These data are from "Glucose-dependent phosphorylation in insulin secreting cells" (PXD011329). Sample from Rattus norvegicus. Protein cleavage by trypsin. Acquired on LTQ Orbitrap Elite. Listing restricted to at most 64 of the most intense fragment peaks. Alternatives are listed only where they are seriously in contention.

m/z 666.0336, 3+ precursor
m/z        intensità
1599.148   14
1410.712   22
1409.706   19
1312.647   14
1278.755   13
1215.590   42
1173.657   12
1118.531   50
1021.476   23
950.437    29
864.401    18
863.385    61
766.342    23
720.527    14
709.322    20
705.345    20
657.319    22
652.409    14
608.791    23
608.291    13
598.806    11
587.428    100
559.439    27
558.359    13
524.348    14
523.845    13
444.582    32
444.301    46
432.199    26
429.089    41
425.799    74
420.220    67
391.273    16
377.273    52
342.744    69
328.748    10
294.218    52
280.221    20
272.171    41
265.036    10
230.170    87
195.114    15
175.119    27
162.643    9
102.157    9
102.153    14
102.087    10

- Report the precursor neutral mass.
  Result 1995.079 Da; calc: (m/z − 1.00728) × 3.

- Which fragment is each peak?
  y1 +R: 175.12
y4 +SSA: 420.22
y7 +SSD: 709.32
y8 +G: 766.34
y9 +P: 863.39
y9++: 432.20
y10 +S: 950.44
y11 +A: 1021.48
y12 +P: 1118.53
y13 +P: 1215.59
y13++: 608.29
y15++ +PP: 705.35
b1 +(tmt)-K(tmt): 587.43
b1++: 294.22
b2++ +P: 342.74
b3++ +P: 391.27
b6++ +PPA: 523.85
b7-H2O++: 558.36
a1: 559.44
tag ion: 230.17
b6++ 13C: 524.35

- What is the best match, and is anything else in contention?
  {"(tmt)-K(tmt)PPPPASPGSSDSSAR": 0.99}